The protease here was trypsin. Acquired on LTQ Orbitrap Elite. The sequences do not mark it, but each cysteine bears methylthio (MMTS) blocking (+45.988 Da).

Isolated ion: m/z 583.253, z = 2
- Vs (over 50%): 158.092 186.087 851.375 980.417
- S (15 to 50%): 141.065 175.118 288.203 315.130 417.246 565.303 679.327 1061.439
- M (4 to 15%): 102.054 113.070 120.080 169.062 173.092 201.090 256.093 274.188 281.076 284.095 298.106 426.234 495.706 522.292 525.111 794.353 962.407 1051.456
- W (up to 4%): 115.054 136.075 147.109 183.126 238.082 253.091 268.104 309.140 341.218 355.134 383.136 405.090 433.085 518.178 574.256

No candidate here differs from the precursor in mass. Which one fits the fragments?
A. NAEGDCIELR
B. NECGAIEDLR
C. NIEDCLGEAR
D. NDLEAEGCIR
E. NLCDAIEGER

Result: A, NAEGDCIELR. Matching the b and y ions to the spectrum gives 10 for A, 3 for B, 2 for C, 3 for D and 2 for E.

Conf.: 0.99
Peak annotations:
imm. E 102.054
a2 158.092
b2-NH3 169.062
y1 175.118
b2 186.087
y2 288.203
b3-NH3 298.106
b3 315.130
y3 417.246
y5 679.327
y6 794.353
y7 851.375
y8-H2O 962.407
y8 980.417
y9 1051.456